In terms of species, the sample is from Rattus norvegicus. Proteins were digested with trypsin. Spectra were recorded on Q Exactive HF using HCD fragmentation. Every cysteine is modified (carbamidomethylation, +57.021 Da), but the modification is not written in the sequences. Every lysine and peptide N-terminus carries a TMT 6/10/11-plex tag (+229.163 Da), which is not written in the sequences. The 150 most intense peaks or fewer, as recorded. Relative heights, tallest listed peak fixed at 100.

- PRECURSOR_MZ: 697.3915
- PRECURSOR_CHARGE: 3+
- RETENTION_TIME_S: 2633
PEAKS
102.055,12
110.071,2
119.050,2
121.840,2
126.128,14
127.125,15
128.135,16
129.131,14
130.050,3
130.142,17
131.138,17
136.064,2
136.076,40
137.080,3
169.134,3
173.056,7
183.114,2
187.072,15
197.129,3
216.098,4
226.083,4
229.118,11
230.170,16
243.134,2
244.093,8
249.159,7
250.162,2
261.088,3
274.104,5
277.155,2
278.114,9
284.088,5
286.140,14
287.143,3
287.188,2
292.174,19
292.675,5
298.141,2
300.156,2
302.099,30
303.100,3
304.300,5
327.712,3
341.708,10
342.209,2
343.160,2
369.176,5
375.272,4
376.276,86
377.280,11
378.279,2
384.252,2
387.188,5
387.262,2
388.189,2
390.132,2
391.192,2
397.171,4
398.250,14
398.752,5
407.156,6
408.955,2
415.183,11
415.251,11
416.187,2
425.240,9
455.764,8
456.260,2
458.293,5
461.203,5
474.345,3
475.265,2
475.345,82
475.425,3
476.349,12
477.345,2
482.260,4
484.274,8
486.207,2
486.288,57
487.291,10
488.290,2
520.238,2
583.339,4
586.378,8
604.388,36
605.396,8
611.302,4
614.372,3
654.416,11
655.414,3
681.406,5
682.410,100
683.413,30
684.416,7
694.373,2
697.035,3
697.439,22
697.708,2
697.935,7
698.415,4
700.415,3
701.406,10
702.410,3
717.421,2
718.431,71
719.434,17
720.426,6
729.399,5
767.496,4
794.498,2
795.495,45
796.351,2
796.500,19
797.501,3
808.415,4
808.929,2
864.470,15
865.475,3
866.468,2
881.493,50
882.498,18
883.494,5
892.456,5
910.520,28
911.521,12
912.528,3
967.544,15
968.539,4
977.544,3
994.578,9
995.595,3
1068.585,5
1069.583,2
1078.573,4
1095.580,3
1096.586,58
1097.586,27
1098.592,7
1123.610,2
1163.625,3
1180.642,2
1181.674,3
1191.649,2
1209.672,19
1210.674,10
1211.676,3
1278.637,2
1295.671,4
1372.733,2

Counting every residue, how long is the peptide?
Length: 15 residues.

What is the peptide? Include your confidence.
GQAPVIDGELYNEVK
Est. probability: 99%

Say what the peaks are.
| m/z | ion |
|---|---|
| 102.06 | imm(E) |
| 126.13 | reporter ion |
| 127.13 | reporter ion |
| 128.14 | reporter ion |
| 129.13 | reporter ion |
| 130.14 | reporter ion |
| 131.14 | reporter ion |
| 136.08 | imm(Y) |
| 137.08 | imm(Y) 13C |
| 169.13 | internal PV-CO |
| 173.06 | internal DG |
| 187.07 | internal GE |
| 197.13 | internal PV |
| 216.10 | internal NE-CO |
| 226.08 | internal NE-H2O |
| 229.12 | internal ID |
| 230.17 | intact tag |
| 243.13 | internal EL |
| 244.09 | internal NE |
| 249.16 | internal LY-CO |
| 250.16 | internal LY-CO 13C |
| 277.16 | internal LY |
| 278.11 | internal YN |
| 284.09 | internal DGE-H2O |
| 286.14 | internal IDG |
| 287.14 | internal IDG 13C |
| 287.19 | b1 |
| 300.16 | internal GEL |
| 302.10 | internal DGE |
| 303.10 | internal DGE 13C |
| 343.16 | internal NEV |
| 376.28 | y1 |
| 377.28 | y1 13C |
| 407.16 | internal YNE |
| 415.18 | internal IDGE |
| 415.25 | b2 |
| 416.19 | internal IDGE 13C |
| 425.24 | internal PVID |
| 458.29 | a3 |
| 475.35 | y2 |
| 476.35 | y2 13C |
| 482.26 | internal PVIDG |
| 486.29 | b3 |
| 487.29 | b3 13C |
| 488.29 | b3 13C2 |
| 520.24 | internal ELYN |
| 583.34 | b4 |
| 586.38 | y3-H2O |
| 604.39 | y3 |
| 605.40 | y3 13C |
| 611.30 | internal PVIDGE |
| 654.42 | a5 |
| 655.41 | a5 13C |
| 682.41 | b5 |
| 683.41 | b5 13C |
| 684.42 | b5 13C2 |
| 700.42 | y4-H2O |
| 701.41 | y4-NH3 |
| 702.41 | y4-NH3 13C |
| 718.43 | y4 |
| 719.43 | y4 13C |
| 767.50 | a6 |
| 795.50 | b6 |
| 796.50 | b6 13C |
| 797.50 | b6 13C2 |
| 864.47 | y5-NH3 |
| 865.48 | y5-NH3 13C |
| 881.49 | y5 |
| 882.50 | y5 13C |
| 883.49 | y5 13C2 |
| 910.52 | b7 |
| 911.52 | b7 13C |
| 912.53 | b7 13C2 |
| 967.54 | b8 |
| 977.54 | y6-NH3 |
| 994.58 | y6 |
| 1068.59 | a9 |
| 1069.58 | a9 13C |
| 1078.57 | b9-H2O |
| 1096.59 | b9 |
| 1097.59 | b9 13C |
| 1098.59 | b9 13C2 |
| 1163.63 | y8-NH3 |
| 1180.64 | y8 |
| 1181.67 | a10 |
| 1191.65 | b10-H2O |
| 1209.67 | b10 |
| 1210.67 | b10 13C |
| 1211.68 | b10 13C2 |
| 1278.64 | y9-NH3 |
| 1295.67 | y9 |
| 1372.73 | b11 |

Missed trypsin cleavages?
Zero.

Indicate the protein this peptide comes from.
Nuclear migration protein nudC (Nudc, Q63525), residues 214 to 228.

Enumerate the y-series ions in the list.
y1, y2, y3, y4, y5, y6, y8 and y9.

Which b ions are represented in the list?
b1, b2, b3, b4, b5, b6, b7, b8, b9, b10 and b11.